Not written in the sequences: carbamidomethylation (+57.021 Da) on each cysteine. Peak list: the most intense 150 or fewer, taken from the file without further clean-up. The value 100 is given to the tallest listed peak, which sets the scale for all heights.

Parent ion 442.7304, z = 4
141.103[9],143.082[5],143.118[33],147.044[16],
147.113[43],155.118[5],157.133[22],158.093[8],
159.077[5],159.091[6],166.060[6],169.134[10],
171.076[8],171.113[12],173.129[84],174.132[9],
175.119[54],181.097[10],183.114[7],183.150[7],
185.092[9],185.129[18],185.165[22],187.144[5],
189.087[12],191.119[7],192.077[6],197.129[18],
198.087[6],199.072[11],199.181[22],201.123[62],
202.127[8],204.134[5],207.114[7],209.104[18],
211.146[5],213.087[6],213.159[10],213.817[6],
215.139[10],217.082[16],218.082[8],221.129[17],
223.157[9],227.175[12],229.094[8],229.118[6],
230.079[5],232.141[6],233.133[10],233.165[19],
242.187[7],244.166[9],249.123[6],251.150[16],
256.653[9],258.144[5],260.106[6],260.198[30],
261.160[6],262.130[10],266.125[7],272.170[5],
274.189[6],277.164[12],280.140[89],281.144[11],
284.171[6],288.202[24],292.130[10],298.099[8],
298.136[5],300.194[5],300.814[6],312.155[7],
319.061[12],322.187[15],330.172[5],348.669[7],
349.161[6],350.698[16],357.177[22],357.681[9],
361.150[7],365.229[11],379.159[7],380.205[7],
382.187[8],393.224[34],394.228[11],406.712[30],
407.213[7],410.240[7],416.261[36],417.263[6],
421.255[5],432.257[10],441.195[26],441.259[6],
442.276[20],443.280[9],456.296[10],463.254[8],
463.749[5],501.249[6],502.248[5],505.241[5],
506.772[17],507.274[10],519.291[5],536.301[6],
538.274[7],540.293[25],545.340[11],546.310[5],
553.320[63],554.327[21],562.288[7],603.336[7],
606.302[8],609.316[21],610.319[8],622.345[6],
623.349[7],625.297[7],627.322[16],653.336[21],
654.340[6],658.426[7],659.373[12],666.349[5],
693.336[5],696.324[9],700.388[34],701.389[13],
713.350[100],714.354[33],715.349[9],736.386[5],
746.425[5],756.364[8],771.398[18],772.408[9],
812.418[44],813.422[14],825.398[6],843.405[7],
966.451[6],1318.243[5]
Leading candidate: AAHIFSESLVCHQIR [99%]
Elemental formula: C77H122N24O22S; Precursor mass error: +2.2 ppm; Backbone bonds with an ion: 13 of 14; Source protein: Unconventional myosin-Ib (Myo1b, Q05096); Protein positions: 603-617; Protein's organism: Rattus norvegicus; Neutral mass: 1766.892 Da; Order taken from the database: none
Fragment matches: y1 = 175.119, y2 = 288.202, y3 = 416.261, y4 = 553.320, y4(2+) = 277.164, y5 = 713.350, y5(2+) = 357.177, y6 = 812.418, y6(2+) = 406.712, y7(2+) = 463.254, y8(2+) = 506.772, y13(4+) = 407.213, b2 = 143.082, b3 = 280.140, b4 = 393.224, b5 = 540.293, b6 = 627.322, b7 = 756.364, b8 = 843.405, y1-NH3 = 158.093, y5-NH3 = 696.324, y5-NH3(2+) = 348.669, y9-H2O(2+) = 562.288, b3-H2O = 262.130, b6-H2O = 609.316, a4 = 365.229, SL-CO internal = 173.129, SL-H2O internal = 183.114, LV-CO internal = 185.165, SE-CO internal = 189.087, SE-H2O internal = 199.072, SL internal = 201.123, AH internal = 209.104, LV internal = 213.159, SE internal = 217.082, HI-CO internal = 223.157, IF-CO internal = 233.165, HI internal = 251.150, VC internal = 260.106, IF internal = 261.160, HQ internal = 266.125, CH internal = 298.099, SLV internal = 300.194, AHI internal = 322.187, SL-CO internal+i = 174.132, SL internal+i = 202.127, b3+i = 281.144, y5(2+)+i = 357.681, b4+i = 394.228, y3+i = 417.263, y8(2+)+i = 507.274, y4+i = 554.327, b6-H2O+i = 610.319, y5+i = 714.354, y6+i = 813.422

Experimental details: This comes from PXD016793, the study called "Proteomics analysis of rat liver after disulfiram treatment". Sample source (organism): Rattus norvegicus. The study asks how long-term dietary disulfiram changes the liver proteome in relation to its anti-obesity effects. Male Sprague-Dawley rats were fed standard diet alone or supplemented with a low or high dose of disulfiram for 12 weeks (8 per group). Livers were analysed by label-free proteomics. Conditions of this sample: strain: Sprague-Dawley; material: liver; treatment: none (standard diet alone); dose: 0 mg/kg body weight; medium: standard diet; time: 12 weeks. Proteolysis: trypsin. Run on Q Exactive, fragmented with HCD.